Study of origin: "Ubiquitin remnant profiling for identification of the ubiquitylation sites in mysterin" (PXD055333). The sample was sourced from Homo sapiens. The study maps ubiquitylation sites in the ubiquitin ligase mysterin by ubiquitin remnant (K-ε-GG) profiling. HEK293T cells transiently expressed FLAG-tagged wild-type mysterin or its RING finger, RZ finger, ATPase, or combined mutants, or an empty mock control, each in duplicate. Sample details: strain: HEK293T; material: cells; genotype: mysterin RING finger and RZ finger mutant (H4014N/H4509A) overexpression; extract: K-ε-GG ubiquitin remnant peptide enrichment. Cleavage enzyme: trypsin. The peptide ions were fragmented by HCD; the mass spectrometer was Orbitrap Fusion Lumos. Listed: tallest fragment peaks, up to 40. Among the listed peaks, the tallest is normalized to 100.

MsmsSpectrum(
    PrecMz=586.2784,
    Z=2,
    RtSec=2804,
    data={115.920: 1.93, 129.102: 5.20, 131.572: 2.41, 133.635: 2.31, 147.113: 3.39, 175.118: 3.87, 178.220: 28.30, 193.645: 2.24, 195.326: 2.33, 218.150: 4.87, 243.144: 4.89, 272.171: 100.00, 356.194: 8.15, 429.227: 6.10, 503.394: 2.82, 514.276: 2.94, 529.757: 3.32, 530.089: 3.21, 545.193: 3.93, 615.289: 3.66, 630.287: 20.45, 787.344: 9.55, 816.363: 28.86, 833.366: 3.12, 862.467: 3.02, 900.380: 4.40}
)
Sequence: (ac)-AK(gg)WGEGDPR
Certainty: 99%
PTMs: acetylation on the N-terminus and a diglycine remnant of ubiquitin on K2; Formula: C50H74N16O17; Taxon: Homo sapiens; Observed mass: 1170.542 Da
Marked peaks: {"y2+": 272.171, "y7+": 816.363, "y6+": 630.287, "b2+": 356.194, "internal-K(gg)W": 429.227, "b7+": 900.380, "y1+": 175.118, "internal-K(gg)WGE": 615.289, "y8++": 529.757, "a3+": 514.276}